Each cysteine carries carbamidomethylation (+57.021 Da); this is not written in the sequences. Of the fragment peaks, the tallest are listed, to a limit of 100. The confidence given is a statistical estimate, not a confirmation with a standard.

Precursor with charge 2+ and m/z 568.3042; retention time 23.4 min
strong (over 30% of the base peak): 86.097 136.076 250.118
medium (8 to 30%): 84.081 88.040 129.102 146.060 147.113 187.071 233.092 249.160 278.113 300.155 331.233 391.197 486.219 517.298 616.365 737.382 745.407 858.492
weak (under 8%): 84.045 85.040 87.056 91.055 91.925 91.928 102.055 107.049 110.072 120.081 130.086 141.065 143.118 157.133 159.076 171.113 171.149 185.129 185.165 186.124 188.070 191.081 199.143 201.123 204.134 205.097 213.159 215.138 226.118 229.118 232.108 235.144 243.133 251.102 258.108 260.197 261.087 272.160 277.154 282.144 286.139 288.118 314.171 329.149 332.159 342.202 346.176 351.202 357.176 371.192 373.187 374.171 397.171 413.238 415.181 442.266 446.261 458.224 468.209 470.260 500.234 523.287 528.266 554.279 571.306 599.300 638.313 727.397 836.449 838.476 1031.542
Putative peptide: NYIEVADAIK
Confidence in the match: high
PTMs: none | Formula: C51H82N12O17 | Bonds covered: 8 of 9 | Source protein: Methylthioribose-1-phosphate isomerase (mtnA, A3DD27) | Residues: 30-39
Marked peaks:
84.045  E-H2O immonium
84.081  K-NH3 immonium
86.097  L/I immonium
87.056  a1
88.040  D immonium
102.055  E immonium
129.102  y1-H2O
130.086  y1-NH3
136.076  Y immonium
143.118  int(VA-CO)
147.113  y1
157.133  int(AI-CO)
159.076  int(AD-CO)
171.113  int(VA)
185.129  int(AI)
187.071  int(AD)
201.123  int(EV-CO)
215.138  int(IE-CO)
229.118  int(EV)
243.133  int(IE)
249.160  int(YI-CO)
250.118  a2
258.108  int(ADA)
260.197  y2
261.087  b2-NH3
277.154  int(YI)
278.113  b2
282.144  int(EVA-H2O)
286.139  int(VAD)
300.155  int(EVA)
331.233  y3
342.202  int(IEV)
357.176  int(VADA)
371.192  int(ADAI)
373.187  b3-H2O
374.171  b3-NH3
391.197  b3
413.238  int(IEVA)
415.181  int(EVAD)
446.261  y4
517.298  y5
616.365  y6
727.397  y7-H2O
745.407  y7
858.492  y8

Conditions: Conditions of this sample: organism: SEM1b microbial consortium (Ruminiclostridium thermocellum, Coprothermobacter proteolyticus, Methanothermobacter thermautotrophicus and others); material: cells from culture; medium: spruce cellulose medium; time: 13 h. Peptides were produced with trypsin as the protease. Which instrument and fragmentation? Q Exactive and HCD.